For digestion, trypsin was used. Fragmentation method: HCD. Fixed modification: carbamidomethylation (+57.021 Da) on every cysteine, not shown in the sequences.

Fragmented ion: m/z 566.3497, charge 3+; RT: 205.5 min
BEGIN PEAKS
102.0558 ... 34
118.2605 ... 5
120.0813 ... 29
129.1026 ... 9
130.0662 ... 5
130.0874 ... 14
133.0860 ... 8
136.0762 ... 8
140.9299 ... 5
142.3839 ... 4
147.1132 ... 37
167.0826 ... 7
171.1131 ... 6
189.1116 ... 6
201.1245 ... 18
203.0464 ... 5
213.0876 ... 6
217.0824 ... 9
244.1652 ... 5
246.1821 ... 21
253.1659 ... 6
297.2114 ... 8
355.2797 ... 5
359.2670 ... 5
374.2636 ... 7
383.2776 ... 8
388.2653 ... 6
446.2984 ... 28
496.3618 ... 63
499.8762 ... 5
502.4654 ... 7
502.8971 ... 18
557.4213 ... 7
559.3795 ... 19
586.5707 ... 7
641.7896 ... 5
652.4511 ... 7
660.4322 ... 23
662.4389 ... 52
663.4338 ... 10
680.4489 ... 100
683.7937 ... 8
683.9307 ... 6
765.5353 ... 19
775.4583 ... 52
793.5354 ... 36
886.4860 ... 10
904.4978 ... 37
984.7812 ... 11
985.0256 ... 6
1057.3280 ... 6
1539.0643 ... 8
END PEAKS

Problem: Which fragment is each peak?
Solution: b6 at 680.45, b4 at 496.36, y7 at 775.46, b6-H2O at 662.44, y8 at 904.50, y1 at 147.11, b7 at 793.54, imm(E) at 102.06, y4 at 446.30, y6 at 660.43, y2 at 246.18, a7 at 765.54, y5 at 559.38, internal SL at 201.12, y1-NH3 at 130.09, y8-H2O at 886.49, internal DT at 217.08, y1-H2O at 129.10, b5++ at 297.21, b3 at 383.28, a6 at 652.45, b2-NH3 at 253.17, b7-H2O++ at 388.27, y3 at 359.27, a3 at 355.28

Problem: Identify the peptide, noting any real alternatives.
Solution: {"IRILPSLEDTLSLVK": "99%"}